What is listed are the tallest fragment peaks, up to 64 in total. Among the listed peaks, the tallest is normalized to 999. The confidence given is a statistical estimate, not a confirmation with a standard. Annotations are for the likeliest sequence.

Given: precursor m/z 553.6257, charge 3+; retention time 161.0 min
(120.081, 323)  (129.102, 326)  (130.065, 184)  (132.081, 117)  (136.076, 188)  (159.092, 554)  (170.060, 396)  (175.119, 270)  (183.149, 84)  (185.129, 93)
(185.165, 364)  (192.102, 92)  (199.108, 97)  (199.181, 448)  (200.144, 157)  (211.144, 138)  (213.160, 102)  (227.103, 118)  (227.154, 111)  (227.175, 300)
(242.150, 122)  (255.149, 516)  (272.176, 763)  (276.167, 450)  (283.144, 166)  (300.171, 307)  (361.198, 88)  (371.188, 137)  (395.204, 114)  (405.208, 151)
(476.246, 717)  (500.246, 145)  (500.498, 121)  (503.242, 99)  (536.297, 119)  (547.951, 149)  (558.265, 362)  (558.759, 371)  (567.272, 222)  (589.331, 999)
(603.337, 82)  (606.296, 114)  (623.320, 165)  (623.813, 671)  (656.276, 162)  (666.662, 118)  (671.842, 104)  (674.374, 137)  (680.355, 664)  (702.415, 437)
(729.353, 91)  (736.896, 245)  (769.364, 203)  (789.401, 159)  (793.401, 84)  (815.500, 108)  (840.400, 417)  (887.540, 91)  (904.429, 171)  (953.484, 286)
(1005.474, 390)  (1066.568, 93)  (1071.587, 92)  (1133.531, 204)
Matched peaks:
175.119  y1 +R
361.198  y2 +W
603.337  y4 +NK
674.374  y5 +A
789.401  y6 +D
395.204  y6²⁺
904.429  y7 +D
1005.474  y8 +T
503.242  y8²⁺
1133.531  y9 +Q
567.272  y9²⁺
623.813  y10²⁺ +L
680.355  y11²⁺ +L
736.896  y12²⁺ +L
300.171  b2 +WL
558.265  y9-H2O²⁺
558.759  y9-NH3²⁺
671.842  y11-NH3²⁺
272.176  a2
547.951  parent-NH3³⁺
159.092  imm(W)
Suggested sequence: WLLLQTDDANKWR [0.99]
Chemical formula: C76H115N21O21
Mass error: -1.4 ppm
Matched intensity: 39%
From protein: Midasin (Dmel\CG13185, A8DYB0)
Taxon: Drosophila melanogaster
Precursor neutral mass: 1657.855 Da
Residues whose order the peaks leave open: N10-K11
Likely also present: FAHENGIALIIAETR/3 at m/z 552.30, with y2 276.167, y3 405.208, y4 476.246, y5 589.331, b6 656.276, y6 702.415, b7 769.364, y7 815.500, b8 840.400, b9 953.484, b10 1066.568

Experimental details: The biological material was derived from Drosophila melanogaster. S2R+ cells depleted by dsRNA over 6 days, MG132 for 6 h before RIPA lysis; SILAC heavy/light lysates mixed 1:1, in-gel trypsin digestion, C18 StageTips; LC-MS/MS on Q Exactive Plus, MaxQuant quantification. The proteins were cleaved with trypsin. Fragment spectra were generated by HCD and measured on Q Exactive Plus.